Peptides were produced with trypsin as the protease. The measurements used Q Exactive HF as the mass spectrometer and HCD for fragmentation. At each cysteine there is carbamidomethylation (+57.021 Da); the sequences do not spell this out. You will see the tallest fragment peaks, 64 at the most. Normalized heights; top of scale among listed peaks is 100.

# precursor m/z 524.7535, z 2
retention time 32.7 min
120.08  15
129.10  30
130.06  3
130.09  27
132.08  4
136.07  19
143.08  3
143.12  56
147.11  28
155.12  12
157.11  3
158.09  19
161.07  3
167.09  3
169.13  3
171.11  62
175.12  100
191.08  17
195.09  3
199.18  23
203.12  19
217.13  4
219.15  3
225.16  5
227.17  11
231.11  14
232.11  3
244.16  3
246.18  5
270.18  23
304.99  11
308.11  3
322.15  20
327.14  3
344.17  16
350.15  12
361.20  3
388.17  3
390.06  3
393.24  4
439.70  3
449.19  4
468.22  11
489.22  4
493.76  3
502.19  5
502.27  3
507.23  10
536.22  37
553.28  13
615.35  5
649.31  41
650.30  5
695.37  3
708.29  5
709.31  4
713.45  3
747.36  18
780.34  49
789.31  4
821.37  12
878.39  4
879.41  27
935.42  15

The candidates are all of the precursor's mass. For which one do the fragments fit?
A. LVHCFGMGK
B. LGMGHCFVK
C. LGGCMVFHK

Final answer: B, LGMGHCFVK.

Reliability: almost certain, 99%
Peak assignments: 120.08 -> F immonium; 129.10 -> y1-18; 130.09 -> y1-17; 143.12 -> a2; 147.11 -> y1; 171.11 -> b2; 246.18 -> y2; 393.24 -> y3; 439.70 -> y7^2; 468.22 -> y8^2; 502.19 -> int GHCF; 553.28 -> y4; 747.36 -> y6; 878.39 -> y7; 935.42 -> y8
Further peaks fit a co-eluting peptide: AVVMISCNR (2+), giving 175.12 -> y1; 270.18 -> b3; 449.19 -> y3; 536.22 -> y4; 649.31 -> y5; 780.34 -> y6; 879.41 -> y7